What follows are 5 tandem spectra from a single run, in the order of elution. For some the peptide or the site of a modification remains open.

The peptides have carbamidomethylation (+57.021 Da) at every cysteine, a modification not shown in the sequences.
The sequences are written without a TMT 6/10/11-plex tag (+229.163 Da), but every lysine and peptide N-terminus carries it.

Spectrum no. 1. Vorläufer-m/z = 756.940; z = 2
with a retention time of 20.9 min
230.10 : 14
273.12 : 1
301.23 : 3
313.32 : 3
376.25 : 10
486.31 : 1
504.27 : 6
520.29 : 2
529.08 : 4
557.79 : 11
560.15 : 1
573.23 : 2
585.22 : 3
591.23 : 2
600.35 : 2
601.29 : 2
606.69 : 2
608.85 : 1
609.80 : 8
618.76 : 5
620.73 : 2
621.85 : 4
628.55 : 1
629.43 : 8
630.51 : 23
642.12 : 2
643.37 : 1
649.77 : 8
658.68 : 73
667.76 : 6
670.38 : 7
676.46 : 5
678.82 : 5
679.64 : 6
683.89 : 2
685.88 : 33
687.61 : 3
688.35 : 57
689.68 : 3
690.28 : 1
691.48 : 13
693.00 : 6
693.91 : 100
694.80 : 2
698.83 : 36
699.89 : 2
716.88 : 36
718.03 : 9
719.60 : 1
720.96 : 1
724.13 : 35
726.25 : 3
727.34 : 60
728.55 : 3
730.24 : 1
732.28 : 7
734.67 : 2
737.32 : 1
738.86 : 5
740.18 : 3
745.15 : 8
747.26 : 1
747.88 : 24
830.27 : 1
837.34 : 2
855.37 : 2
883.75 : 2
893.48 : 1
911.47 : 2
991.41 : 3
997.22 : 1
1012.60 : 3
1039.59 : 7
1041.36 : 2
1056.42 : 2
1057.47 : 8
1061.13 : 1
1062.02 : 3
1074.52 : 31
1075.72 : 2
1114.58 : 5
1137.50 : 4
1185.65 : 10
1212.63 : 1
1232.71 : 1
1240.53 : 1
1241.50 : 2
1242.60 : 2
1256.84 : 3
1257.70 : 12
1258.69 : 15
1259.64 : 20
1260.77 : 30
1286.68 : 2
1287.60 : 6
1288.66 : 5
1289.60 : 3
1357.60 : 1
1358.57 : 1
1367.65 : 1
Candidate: AKS[Phospho]PSQK (prob. 75%) / AKSPS[Phospho]QK (prob. 10%)
Assignments for the first candidate: b2 at 658.68; b3-H3PO4 at 727.34; y4 at 688.35; p-H2O^2+ at 747.88; a2 at 630.51; y6-H3PO4^2+ at 557.79; y1 at 376.25; b6-H3PO4 at 1039.59; y4-H2O at 670.38; y2 at 504.27; y6-H3PO4 at 1114.58; b6 at 1137.50; b5-H2O at 991.41; b1 at 301.23; y3 at 591.23; b5-H3PO4 at 911.47; y5-H2O at 837.34

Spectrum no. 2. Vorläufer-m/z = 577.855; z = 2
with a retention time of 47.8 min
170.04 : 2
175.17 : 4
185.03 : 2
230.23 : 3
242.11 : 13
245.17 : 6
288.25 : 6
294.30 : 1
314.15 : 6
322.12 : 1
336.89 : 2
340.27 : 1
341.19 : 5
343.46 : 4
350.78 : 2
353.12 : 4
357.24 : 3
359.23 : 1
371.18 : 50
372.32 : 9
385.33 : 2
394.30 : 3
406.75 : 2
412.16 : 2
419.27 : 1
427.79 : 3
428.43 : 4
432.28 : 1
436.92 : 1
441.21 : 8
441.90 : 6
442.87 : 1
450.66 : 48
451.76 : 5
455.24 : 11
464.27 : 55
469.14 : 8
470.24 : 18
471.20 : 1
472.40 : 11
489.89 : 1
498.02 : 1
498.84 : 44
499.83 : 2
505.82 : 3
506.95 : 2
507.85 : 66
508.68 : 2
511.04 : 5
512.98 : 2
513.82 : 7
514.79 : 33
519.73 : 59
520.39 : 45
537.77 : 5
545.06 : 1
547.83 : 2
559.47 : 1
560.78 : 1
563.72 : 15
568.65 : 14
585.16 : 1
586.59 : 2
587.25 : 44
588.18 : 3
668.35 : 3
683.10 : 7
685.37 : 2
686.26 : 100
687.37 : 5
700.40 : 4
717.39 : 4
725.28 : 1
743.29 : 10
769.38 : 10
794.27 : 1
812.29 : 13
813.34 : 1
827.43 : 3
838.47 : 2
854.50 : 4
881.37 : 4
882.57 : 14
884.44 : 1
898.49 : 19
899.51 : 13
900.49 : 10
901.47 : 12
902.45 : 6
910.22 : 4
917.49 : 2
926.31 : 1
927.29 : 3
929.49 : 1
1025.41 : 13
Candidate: no reliable match

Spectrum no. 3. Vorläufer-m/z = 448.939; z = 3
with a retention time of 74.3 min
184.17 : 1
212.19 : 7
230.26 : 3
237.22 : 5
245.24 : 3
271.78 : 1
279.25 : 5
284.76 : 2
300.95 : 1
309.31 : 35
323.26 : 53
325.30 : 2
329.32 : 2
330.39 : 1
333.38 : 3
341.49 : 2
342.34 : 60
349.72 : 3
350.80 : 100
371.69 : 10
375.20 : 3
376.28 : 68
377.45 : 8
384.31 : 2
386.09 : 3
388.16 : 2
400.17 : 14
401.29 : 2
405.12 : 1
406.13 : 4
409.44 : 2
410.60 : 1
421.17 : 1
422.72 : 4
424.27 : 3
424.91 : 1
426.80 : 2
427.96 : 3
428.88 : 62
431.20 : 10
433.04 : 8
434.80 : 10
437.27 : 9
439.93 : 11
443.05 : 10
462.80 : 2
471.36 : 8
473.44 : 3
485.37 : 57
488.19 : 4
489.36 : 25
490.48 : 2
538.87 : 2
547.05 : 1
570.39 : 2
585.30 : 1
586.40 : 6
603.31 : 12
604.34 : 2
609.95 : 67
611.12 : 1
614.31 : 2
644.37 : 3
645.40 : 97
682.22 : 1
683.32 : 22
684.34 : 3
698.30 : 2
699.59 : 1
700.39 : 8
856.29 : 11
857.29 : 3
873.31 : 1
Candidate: no peptide assigned

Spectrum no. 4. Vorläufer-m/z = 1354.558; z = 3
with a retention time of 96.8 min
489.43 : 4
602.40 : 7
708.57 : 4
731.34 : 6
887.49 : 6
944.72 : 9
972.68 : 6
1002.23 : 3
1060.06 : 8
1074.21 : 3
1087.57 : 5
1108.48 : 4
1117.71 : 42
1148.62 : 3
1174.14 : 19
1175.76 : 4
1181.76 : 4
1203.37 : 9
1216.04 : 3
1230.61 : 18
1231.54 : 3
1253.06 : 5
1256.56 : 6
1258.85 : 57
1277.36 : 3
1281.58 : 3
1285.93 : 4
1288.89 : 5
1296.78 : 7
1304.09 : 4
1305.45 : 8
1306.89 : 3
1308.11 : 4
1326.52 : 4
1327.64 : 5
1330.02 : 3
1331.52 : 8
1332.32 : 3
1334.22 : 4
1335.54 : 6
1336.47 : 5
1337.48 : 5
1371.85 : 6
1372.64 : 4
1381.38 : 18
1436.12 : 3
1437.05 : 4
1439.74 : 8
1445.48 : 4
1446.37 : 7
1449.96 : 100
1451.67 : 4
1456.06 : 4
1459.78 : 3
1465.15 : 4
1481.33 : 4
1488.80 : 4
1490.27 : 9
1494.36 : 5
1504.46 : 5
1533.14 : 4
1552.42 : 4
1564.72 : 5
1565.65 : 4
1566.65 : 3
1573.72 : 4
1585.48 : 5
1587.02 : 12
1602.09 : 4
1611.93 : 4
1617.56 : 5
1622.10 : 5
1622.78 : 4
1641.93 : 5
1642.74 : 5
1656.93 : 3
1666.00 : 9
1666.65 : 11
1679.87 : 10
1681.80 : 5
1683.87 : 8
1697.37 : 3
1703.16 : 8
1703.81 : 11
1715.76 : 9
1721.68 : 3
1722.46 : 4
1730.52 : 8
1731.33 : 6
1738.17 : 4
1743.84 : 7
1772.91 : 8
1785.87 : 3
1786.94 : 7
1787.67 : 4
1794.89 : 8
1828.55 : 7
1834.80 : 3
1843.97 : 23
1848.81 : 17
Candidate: unassigned

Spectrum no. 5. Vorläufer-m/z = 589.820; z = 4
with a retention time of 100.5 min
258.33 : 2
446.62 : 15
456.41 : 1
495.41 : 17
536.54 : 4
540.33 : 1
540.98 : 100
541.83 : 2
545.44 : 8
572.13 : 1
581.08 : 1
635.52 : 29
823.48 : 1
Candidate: KFELLPT[Phospho]PPLS[Phospho]PSRR (prob. 75%) / KFELLPT[Phospho]PPLSPS[Phospho]RR (prob. 10%)
Assignments for the first candidate: b7-H3PO4^2+ at 635.52; y8^2+ at 495.41; y7^2+ or y8-H3PO4^2+ at 446.62; b5^2+ at 545.44

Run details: The sample originates from Homo sapiens. The digestion used trypsin. The spectra come from Orbitrap Fusion Lumos, and fragmentation was by CID. The fragment scans are low resolution (about ±0.5 m/z).